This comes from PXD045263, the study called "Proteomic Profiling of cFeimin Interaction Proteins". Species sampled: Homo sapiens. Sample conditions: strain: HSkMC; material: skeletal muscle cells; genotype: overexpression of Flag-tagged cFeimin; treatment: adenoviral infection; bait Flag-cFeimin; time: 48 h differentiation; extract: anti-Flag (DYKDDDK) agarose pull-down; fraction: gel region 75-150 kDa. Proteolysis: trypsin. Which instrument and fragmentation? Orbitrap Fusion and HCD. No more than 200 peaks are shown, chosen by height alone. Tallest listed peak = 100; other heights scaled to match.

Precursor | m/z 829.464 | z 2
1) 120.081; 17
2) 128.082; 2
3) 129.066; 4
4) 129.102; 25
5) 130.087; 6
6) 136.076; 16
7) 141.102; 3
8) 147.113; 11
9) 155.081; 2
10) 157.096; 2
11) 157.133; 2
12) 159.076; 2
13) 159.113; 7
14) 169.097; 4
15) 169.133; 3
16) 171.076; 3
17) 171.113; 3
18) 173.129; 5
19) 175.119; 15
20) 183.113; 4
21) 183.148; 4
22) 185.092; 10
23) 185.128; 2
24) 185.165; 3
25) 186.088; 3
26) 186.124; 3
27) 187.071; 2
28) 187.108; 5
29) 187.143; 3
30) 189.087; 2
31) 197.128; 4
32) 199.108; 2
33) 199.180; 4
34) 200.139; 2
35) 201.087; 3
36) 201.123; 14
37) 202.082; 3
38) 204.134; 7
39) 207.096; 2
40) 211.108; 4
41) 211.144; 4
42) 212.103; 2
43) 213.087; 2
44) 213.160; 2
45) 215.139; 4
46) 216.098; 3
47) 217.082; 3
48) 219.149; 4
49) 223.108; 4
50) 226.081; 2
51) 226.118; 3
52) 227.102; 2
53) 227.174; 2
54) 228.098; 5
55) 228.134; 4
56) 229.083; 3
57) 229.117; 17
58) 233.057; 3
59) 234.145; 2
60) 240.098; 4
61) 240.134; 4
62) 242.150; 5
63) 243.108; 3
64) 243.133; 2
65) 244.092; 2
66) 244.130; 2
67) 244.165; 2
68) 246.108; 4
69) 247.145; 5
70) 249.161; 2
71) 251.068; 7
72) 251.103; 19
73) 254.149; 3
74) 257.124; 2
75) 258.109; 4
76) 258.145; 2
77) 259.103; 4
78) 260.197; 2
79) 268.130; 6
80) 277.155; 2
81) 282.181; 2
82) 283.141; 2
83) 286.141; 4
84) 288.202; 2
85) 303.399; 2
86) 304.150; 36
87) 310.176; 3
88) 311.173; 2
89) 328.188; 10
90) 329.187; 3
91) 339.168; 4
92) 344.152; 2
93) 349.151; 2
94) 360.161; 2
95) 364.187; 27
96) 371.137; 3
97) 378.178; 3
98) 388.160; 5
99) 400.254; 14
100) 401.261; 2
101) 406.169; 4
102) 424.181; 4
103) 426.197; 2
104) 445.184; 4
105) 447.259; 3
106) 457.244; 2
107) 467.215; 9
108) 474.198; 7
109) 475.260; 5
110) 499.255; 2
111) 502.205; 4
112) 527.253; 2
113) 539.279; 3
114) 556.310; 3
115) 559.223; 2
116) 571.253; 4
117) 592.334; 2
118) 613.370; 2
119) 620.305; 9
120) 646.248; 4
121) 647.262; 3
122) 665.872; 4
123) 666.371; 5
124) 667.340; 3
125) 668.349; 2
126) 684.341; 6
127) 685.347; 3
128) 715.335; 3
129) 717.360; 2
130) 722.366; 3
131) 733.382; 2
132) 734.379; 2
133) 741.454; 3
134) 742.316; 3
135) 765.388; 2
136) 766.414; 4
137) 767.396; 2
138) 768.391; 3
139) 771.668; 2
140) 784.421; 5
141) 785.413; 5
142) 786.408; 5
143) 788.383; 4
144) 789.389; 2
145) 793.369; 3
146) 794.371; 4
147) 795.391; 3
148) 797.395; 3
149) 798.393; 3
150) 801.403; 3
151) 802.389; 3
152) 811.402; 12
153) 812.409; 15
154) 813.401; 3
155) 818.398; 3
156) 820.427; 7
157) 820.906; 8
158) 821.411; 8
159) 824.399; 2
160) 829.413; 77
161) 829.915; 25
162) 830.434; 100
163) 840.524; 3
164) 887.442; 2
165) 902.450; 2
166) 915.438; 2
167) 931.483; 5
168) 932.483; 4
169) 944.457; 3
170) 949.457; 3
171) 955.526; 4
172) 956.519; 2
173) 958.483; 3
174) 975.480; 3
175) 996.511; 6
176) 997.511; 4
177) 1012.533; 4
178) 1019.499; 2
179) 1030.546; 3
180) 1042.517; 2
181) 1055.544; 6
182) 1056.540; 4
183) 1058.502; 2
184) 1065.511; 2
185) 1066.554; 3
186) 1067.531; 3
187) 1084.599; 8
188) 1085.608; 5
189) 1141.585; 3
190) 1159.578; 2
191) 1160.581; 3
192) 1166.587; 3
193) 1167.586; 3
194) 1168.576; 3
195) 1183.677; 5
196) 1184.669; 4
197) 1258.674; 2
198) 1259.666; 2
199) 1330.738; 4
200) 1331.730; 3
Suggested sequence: EVVFVEDVKNVPVGK
Estimated probability: 0.99
Mods: none
Calculated monoisotopic mass: 1656.9087 Da
Bonds covered: 11 of 14
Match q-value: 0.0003
From protein: E3 ubiquitin-protein ligase UBR5 (UBR5, O95071)
Position in protein: 655-669
Organism: Homo sapiens
Order not shown by the fragments: E1-V2, E6-D7, P12-V13
Ions assigned:
| m/z | ion |
|---|---|
| 120.081 | immonium F |
| 129.102 | y1-H2O |
| 130.087 | y1-NH3 |
| 147.113 | y1 |
| 186.124 | y2-H2O |
| 187.108 | y2-NH3 |
| 201.123 | a2 |
| 204.134 | y2 |
| 211.108 | b2-H2O |
| 229.117 | b2 |
| 254.149 | int(PVG) |
| 310.176 | b3-H2O |
| 311.173 | int(NVP) |
| 328.188 | b3 |
| 400.254 | y4 |
| 401.261 | y4+i |
| 447.259 | a4 |
| 457.244 | b4-H2O |
| 475.260 | b4 |
| 556.310 | b5-H2O |
| 592.334 | y11^2 |
| 613.370 | y6 |
| 665.872 | y12^2 |
| 666.371 | y12^2+i |
| 741.454 | y7 |
| 818.398 | b7 |
| 840.524 | y8 |
| 1084.599 | y10 |
| 1085.608 | y10+i |
| 1141.585 | b10-H2O |
| 1159.578 | b10 |
| 1160.581 | b10+i |
| 1183.677 | y11 |
| 1258.674 | b11 |
| 1330.738 | y12 |
| 1331.730 | y12+i |